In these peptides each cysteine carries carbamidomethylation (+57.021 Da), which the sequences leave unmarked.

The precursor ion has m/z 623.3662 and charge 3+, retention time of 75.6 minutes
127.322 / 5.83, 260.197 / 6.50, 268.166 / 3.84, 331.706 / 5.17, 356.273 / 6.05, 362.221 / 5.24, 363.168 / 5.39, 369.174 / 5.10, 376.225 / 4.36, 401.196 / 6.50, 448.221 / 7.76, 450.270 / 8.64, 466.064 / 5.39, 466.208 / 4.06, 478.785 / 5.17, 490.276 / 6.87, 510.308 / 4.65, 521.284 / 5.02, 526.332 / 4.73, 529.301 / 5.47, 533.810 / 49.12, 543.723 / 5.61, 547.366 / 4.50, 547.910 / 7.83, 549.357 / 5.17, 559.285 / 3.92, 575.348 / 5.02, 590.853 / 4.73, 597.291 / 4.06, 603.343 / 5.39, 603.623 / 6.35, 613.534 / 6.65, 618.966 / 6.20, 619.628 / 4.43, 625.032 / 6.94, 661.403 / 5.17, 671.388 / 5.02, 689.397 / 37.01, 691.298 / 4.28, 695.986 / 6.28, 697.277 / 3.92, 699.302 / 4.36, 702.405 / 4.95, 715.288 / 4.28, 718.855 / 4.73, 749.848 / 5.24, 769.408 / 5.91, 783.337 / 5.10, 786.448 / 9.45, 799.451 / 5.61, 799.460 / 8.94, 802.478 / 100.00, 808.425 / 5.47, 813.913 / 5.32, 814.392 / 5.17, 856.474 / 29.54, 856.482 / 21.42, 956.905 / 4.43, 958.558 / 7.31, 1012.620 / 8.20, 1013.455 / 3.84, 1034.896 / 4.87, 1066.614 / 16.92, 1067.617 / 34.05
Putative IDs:
1) KIINGYIPIGPVDLDLK (high)
Modified residues: none
Monoisotopic mass: 1867.0819 Da
Matched intensity: 51%
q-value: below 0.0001
Matched peaks: 802.478 (b7); 533.810 (y10²⁺); 689.397 (b6); 856.474 (y8); 1066.614 (y10); 799.460 (y7); 450.270 (b8²⁺); 1012.620 (b9); 448.221 (internal-INGY); 260.197 (y2); 603.343 (y5); 661.403 (a6); 369.174 (internal-GPVD); 671.388 (b6-H2O); 702.405 (y6); 526.332 (b5); 268.166 (internal-PIG)

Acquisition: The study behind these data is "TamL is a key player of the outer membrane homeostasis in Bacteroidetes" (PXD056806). The analysed material came from Flavobacterium johnsoniae. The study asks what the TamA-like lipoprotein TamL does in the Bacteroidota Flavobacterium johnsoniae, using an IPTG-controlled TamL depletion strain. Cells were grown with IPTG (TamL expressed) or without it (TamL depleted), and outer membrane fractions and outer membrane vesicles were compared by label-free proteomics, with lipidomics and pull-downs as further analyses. The sample: medium: CYE medium. Proteins were cut into peptides with trypsin. Spectra from timsTOF Pro.